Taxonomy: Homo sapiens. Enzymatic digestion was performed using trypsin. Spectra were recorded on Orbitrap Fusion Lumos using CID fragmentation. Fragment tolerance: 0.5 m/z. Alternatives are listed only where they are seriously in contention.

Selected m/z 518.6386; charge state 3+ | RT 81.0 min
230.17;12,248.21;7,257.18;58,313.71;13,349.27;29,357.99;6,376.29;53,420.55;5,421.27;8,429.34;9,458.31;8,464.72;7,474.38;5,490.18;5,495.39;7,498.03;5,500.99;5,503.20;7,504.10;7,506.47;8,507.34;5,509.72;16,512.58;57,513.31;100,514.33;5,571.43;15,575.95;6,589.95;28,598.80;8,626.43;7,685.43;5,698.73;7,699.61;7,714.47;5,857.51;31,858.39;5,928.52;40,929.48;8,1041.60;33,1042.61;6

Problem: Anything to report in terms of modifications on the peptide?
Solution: Yes, this peptide has a TMT 6/10/11-plex tag on the N-terminus and a TMT 6/10/11-plex tag on K10.

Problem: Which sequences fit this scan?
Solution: [TMT6plex]-DIINGDAIHK[TMT6plex]
Estimated probability: 99%

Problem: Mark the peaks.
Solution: y2++ at 257.18, y3++ at 313.71, y4++ at 349.27, y1 at 376.29, b6++ at 429.34, b2 at 458.31, b7++ at 464.72, y2-H2O at 495.39, y2 at 513.31, y2 13C at 514.33, b3 at 571.43, b9++ at 589.95, y3 at 626.43, b4 at 685.43, b6 at 857.51, b6 13C at 858.39, b7 at 928.52, b7 13C at 929.48, b8 at 1041.60, b8 13C at 1042.61

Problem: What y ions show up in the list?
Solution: y1, y2, y3 and y4.

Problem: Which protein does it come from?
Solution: Protein SCAI (SCAI, Q8N9R8), residues 396 to 405.

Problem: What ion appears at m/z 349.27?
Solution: The peak at m/z 349.27 comes from y4++, that is, the last 4 residues (AIHK), charge 2+.

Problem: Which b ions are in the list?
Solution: b2, b3, b4, b6, b7, b8 and b9.